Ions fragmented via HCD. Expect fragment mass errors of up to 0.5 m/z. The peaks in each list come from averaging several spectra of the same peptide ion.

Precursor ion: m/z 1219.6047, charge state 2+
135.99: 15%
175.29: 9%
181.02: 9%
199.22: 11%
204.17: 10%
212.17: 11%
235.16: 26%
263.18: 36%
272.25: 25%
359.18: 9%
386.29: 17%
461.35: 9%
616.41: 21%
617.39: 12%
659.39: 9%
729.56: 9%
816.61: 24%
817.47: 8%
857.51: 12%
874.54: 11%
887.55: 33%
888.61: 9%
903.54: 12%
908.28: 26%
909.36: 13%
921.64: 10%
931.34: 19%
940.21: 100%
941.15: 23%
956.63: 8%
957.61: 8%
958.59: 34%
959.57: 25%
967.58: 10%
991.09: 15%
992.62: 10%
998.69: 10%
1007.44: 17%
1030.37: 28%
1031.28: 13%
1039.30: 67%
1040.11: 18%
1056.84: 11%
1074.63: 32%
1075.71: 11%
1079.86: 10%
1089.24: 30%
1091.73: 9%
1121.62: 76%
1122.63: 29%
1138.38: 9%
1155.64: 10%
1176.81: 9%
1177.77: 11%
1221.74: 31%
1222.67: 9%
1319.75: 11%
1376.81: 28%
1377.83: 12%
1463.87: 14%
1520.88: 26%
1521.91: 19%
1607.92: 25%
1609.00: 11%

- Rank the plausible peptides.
  YVVPTPNM[Oxidation]GSGVVYAASLTENPR - 0.99

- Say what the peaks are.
  y1 175.29
a2 235.16
b2 263.18
y2 272.25
y3 386.29
y5 616.41
y6 729.56
y7 816.61
y7 13C 817.47
y8 887.55
y8 13C 888.61
y18²⁺ 940.21
y9 958.59
y9 13C 959.57
y20²⁺ 1039.30
y10 1121.62
y10 13C 1122.63
y22²⁺ 1138.38
y12 1319.75
y13 1376.81
y13 13C 1377.83
y14 1463.87
y15 1520.88
y15 13C 1521.91

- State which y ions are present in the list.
  y1, y2, y3, y5, y6, y7, y8, y9, y10, y12, y13, y14, y15, y18, y20 and y22.

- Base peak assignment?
  Peak m/z 940.21 -> y18²⁺: the last 18 residues (PNMGSGVVYAASLTENPR), charge 2+.

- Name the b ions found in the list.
  b2.

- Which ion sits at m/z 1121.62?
  At m/z 1121.62 the ion is y10, which denotes the last 10 residues (YAASLTENPR), charge 1+.